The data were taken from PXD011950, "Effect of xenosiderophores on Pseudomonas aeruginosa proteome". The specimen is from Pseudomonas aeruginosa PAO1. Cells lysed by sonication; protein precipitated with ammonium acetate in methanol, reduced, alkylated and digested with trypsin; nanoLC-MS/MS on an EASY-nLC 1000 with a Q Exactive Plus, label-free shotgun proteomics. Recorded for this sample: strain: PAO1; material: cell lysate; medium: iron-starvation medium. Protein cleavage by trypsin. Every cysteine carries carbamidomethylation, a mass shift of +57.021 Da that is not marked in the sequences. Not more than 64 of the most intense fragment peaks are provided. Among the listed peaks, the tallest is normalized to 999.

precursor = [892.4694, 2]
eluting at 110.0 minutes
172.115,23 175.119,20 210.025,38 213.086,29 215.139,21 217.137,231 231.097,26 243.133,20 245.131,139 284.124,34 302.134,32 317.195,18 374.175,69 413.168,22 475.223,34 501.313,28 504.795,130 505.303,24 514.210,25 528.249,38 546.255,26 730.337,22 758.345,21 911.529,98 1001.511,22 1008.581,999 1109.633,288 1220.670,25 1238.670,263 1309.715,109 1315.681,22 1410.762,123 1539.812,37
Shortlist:
- MIETAETPPALEALAAR	99%
PTMs: none; Formula: C77H130N20O26S; Mass error: +3.2 ppm; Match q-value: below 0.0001; Protein: O6-methylguanine-DNA methyltransferase (ada, Q9I1Z7); Organism: Pseudomonas aeruginosa; Precursor neutral mass: 1782.924 Da; Stretches of unproven order: M1-I2, P9-E12, A13-L14
Labelled peaks: 175.119 (y1); 317.195 (y3); 501.313 (y5); 911.529 (y9); 1008.581 (y10); 504.795 (y10²⁺); 1109.633 (y11); 1238.670 (y12); 1309.715 (y13); 1410.762 (y14); 1539.812 (y15); 245.131 (b2); 374.175 (b3); 475.223 (b4); 546.255 (b5); 1220.670 (y12-H2O); 528.249 (b5-H2O); 758.345 (b7-H2O); 217.137 (a2); 213.086 (int. ET-H2O); 215.139 (int. IE-CO); 231.097 (int. ET); 243.133 (int. IE); 284.124 (int. ETA-H2O); 302.134 (int. ETA)